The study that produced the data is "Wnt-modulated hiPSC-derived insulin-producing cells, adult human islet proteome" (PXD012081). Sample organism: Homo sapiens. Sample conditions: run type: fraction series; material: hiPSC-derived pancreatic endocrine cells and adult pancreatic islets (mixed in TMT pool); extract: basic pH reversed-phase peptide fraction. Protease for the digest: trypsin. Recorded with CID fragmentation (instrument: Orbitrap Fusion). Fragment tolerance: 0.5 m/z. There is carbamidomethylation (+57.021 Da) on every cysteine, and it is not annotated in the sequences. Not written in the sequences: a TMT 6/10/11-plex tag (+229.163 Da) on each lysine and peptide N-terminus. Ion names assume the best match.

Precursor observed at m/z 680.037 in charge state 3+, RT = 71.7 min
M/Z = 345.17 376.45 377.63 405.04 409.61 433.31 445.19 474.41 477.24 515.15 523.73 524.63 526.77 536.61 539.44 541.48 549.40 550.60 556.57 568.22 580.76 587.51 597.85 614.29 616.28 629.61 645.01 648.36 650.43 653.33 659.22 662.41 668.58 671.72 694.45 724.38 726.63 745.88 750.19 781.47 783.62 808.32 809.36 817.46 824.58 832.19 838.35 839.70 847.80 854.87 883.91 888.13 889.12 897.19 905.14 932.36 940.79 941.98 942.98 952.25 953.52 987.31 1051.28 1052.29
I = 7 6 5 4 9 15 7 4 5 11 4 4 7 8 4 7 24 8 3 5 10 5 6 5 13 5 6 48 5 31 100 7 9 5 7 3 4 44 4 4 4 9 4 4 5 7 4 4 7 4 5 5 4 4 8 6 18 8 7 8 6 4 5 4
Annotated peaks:
y3 +VAR: 345.17
y4 +E: 474.41
y6 +HL: 724.38
b3 +TPL: 541.48
b5 +M[Oxidation]E: 817.46
Proposed peptide: TPLM[Oxidation]EAVVNNHLEVAR (0.90)
Mods: oxidation on M4 | Matched intensity: 4% | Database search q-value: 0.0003 | Protein: Histone-lysine N-methyltransferase EHMT2 (EHMT2, Q96KQ7) | Protein positions: 720-735 | Order not fixed by the main ion series: T1-L3, M4-E5, A6-N10, H11-L12, V14-R16